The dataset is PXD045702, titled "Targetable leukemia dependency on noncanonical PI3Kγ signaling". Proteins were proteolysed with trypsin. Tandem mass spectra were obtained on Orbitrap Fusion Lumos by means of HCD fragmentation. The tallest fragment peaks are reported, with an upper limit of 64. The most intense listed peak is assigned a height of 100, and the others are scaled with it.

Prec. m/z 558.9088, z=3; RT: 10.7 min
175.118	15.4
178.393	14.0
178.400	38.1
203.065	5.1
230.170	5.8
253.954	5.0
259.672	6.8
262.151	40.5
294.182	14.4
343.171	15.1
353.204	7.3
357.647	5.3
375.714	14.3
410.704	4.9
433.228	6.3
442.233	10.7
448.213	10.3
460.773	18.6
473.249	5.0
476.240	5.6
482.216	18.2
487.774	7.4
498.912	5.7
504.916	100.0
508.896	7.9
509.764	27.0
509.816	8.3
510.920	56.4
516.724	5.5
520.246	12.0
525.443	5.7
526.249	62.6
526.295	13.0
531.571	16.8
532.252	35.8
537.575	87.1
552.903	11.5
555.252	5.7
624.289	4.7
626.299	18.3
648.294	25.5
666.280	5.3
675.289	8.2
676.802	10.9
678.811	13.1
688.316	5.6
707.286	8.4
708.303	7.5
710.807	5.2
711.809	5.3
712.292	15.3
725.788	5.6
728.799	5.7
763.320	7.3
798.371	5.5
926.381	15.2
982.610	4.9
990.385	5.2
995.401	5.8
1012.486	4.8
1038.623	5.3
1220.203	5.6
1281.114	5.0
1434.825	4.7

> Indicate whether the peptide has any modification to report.
Yes. Modification list: a TMTpro tag on the N-terminus, phosphorylation on S3 and oxidation on M8.

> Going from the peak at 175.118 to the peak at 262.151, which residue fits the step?
Spacing 87.033 -> serine (S), residue mass 87.032.

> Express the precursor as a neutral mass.
Applying (m/z − 1.00728) × 3 yields 1673.705 Da.

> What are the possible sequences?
{"[TMTpro]-GRS[Phospho]YDSSM[Oxidation]ESR": 0.99}

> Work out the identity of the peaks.
* 537.575 = parent-CH4SO(3+)
* 526.249 = parent-H3PO4(3+)
* 262.151 = y2
* 648.294 = y6-CH4SO
* 482.216 = b5(2+)
* 175.118 = y1
* 712.292 = y6
* 926.381 = y8-CH4SO
* 343.171 = b3(2+)
* 294.182 = b3-H3PO4(2+)
* 375.714 = b4-H3PO4(2+)
* 552.903 = parent-H2O(3+)
* 707.286 = b9(2+)
* 763.320 = y7-CH4SO
* 259.672 = b2(2+)
* 433.228 = b5-H3PO4(2+)
* 516.724 = b6-H2O(2+)
* 990.385 = y8

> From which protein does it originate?
Pre-mRNA-splicing factor CWC22 homolog (CWC22, Q9HCG8), residues 59 to 69.

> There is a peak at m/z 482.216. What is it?
Peak at m/z 482.216, assigned b5(2+): the first 5 residues (GRSYD), charge 2+.